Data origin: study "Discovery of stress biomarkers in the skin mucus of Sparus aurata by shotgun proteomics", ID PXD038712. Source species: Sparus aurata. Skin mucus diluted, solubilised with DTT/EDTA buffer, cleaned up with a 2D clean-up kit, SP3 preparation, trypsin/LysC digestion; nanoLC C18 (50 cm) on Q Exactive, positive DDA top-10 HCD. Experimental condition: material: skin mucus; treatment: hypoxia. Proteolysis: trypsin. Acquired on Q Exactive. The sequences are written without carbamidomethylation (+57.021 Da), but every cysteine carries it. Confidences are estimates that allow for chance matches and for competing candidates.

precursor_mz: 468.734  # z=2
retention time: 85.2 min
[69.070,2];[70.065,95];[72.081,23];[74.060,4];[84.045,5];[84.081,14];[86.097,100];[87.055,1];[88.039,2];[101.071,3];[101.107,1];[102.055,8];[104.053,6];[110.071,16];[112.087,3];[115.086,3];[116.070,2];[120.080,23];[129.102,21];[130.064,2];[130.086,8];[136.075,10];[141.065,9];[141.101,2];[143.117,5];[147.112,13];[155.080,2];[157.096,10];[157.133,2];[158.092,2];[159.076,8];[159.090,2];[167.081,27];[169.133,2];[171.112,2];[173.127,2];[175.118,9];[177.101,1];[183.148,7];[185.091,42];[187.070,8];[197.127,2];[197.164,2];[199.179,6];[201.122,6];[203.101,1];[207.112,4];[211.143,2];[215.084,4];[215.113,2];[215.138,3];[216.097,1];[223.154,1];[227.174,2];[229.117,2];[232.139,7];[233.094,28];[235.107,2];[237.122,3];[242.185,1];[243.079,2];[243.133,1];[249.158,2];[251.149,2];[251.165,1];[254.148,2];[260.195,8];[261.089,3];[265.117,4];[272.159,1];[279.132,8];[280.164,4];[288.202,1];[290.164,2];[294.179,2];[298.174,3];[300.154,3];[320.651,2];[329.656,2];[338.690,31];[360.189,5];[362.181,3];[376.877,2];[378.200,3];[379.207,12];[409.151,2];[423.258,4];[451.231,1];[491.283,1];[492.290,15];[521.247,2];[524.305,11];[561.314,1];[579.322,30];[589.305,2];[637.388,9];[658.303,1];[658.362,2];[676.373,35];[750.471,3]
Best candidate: EMPSLFGR (0.99)
Mods: none
Chemical formula: C41H65N11O12S
Explained intensity: 63%
Bond coverage: 6 of 7
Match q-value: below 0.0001
Protein match: EH-domain containing 4 (ehd4, A0A671V8X3)
Taxon: Sparus aurata
Residues the ladder does not order: E1-M2
Fragment assignments:
70.065: P immonium
84.045: E-18 immonium
86.097: L/I immonium
102.055: a1
104.053: M immonium
112.087: R-17 immonium
120.080: F immonium
157.096: PS-28 internal
158.092: y1-17
167.081: PS-18 internal
173.127: SL-28 internal
175.118: y1
185.091: PS internal
201.122: SL internal
215.113: y2-17
232.139: y2
233.094: a2
243.079: b2-18
261.089: b2
280.164: PSL-18 internal
290.164: y5(2+)
298.174: PSL internal
338.690: y6(2+)
362.181: y3-17
379.207: y3
492.290: y4
561.314: y5-18
579.322: y5
658.362: y6-18
676.373: y6
Probably mixed in: ADIITYLK/2 at m/z 468.77, with y1 147.112, b2 187.070, y2 260.195, b3 300.154, y3 423.258, y4 524.305, y5 637.388, y6 750.471